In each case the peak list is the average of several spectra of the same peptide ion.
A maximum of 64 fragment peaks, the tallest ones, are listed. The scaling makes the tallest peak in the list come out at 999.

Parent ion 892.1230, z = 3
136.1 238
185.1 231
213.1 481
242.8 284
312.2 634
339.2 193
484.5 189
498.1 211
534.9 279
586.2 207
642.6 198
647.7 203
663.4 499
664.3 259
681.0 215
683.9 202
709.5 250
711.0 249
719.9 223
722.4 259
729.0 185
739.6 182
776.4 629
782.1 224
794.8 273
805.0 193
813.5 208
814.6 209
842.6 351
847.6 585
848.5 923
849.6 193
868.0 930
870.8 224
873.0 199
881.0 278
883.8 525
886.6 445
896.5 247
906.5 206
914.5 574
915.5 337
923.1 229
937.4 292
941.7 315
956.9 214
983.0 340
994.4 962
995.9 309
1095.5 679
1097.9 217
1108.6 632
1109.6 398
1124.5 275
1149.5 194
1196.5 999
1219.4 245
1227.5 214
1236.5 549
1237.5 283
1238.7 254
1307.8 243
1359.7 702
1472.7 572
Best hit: RLGTLTGNTPLNQAQN[+0.9840]FALQSDSAR, likely, 65% / RLGTLTGNTPLN[+0.9840]QAQNFALQSDSAR, long shot, 30%
The peaks do not settle the modification site.
Ions assigned (first sequence):
136.1 238 b(2)++
185.1 231 ?
213.1 481 ?
242.8 284 ?
312.2 634 ?
339.2 193 ?
484.5 189 ?
498.1 211 ?
534.9 279 ?
586.2 207 ?
642.6 198 b(6)
647.7 203 ?
663.4 499 y(6)
664.3 259 y(6) M+1
681.0 215 ?
683.9 202 b(13)++
709.5 250 ?
711.0 249 ?
719.9 223 ?
722.4 259 ?
729.0 185 ?
739.6 182 ?
776.4 629 y(7)
782.1 224 ?
794.8 273 ?
805.0 193 ?
813.5 208 b(8)
814.6 209 ?
842.6 351 ?
847.6 585 y(8)
848.5 923 ?
849.6 193 ?
868.0 930 ?
870.8 224 ?
873.0 199 ?
881.0 278 y(16)++
883.8 525 ?
886.6 445 ?
896.5 247 b(9)-H2O
906.5 206 ?
914.5 574 b(9) or b(17)++
915.5 337 ?
923.1 229 ?
937.4 292 ?
941.7 315 ?
956.9 214 ?
983.0 340 ?
994.4 962 y(9)
995.9 309 ?
1095.5 679 ?
1097.9 217 ?
1108.6 632 ?
1109.6 398 ?
1124.5 275 y(21)++ or b(11)
1149.5 194 ?
1196.5 999 ?
1219.4 245 ?
1227.5 214 ?
1236.5 549 ?
1237.5 283 ?
1238.7 254 ?
1307.8 243 ?
1359.7 702 ?
1472.7 572 ?

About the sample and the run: The sample comes from Escherichia coli. Ions fragmented via HCD. Fragments were measured at unit resolution, so match them within 0.5 m/z.